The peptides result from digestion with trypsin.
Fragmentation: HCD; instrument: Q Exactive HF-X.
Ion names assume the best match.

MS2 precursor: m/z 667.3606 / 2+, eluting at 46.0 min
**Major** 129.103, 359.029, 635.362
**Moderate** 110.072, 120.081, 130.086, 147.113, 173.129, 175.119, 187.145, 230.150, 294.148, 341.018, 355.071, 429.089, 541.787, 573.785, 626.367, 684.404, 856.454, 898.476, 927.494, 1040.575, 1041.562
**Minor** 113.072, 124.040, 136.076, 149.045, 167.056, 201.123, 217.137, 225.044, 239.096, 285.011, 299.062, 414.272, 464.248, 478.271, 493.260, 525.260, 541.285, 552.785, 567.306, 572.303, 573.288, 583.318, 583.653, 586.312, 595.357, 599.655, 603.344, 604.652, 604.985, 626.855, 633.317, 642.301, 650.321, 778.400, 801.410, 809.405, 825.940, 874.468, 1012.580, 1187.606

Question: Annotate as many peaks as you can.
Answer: [(147.113, "y1 +K"), (294.148, "y2 +M[Oxidation]"), (478.271, "y4 +AL"), (650.321, "y6 +GD"), (567.306, "y10^2"), (201.123, "b2 +SI"), (684.404, "b6"), (856.454, "b8 +GD"), (927.494, "b9 +A"), (464.248, "b9^2"), (1040.575, "b10 +L"), (1187.606, "b11 +M[Oxidation]"), (129.103, "y1-18"), (130.086, "y1-17"), (230.150, "y2-64"), (414.272, "y4-64"), (173.129, "a2"), (1012.580, "a10"), (635.362, "parent-64^2")]

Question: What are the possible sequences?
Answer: SILRVDGDALM[Oxidation]K, secure, 99%

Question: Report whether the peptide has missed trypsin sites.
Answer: The enzyme failed to cut after R4, giving a count of 1.

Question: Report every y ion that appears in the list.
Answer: y1, y2, y4, y6 and y10.

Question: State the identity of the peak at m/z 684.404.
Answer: At m/z 684.404: b6, corresponding to the first 6 residues (SILRVD), charge 1+.